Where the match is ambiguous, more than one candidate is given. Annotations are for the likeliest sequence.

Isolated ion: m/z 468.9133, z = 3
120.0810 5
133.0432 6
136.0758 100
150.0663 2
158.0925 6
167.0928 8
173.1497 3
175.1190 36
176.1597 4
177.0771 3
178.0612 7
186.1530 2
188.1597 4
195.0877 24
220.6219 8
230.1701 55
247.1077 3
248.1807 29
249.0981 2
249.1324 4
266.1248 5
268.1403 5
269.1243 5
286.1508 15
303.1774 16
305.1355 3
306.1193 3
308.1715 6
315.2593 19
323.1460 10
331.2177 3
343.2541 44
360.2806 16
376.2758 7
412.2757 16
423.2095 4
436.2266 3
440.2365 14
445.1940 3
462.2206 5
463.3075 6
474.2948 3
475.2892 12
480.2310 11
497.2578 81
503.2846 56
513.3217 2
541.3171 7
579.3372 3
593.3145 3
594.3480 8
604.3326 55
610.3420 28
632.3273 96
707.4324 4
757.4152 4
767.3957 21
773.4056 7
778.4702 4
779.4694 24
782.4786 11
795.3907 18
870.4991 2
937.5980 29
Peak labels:
175.1190 y1
303.1774 y2
440.2365 y3
220.6219 y3++
497.2578 y4
249.1324 y4++
610.3420 y5
773.4056 y6
343.2541 b1
503.2846 b2
632.3273 b3
795.3907 b4
158.0925 y1-NH3
286.1508 y2-NH3
423.2095 y3-NH3
480.2310 y4-NH3
593.3145 y5-NH3
315.2593 a1
475.2892 a2
604.3326 a3
767.3957 a4
167.0928 internal-GH-CO
195.0877 internal-GH
266.1248 internal-HQ
308.1715 internal-IGH
323.1460 internal-GHQ
133.0432 imm(C(cam))
136.0758 imm(Y)
230.1701 intact tag
Top candidate: [TMT6plex]-IC[Carbamidomethyl]EYIGHQR, 99%
Modified residues: a TMT 6/10/11-plex tag on the N-terminus and carbamidomethylation on C2 | Chemical formula: C58[13C]4H98N17[15N]O17S | Calculated monoisotopic mass: 1403.7183 Da | Precursor mass error: -0.1 ppm | Observed mass: 1403.718 Da | Stretches of unproven order: none

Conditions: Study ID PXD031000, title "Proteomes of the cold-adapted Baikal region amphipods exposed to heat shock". Experimental condition: organism: Eulimnogammarus cyaneus; material: whole body; mixed conditions: heat shock (24.6 °C, 24 h), control 6 °C before and after exposition, pooled reference. The protease here was trypsin. Acquisition instrument: Q Exactive. Fragment peaks have been charge-reduced to 1+ wherever their charge could be determined.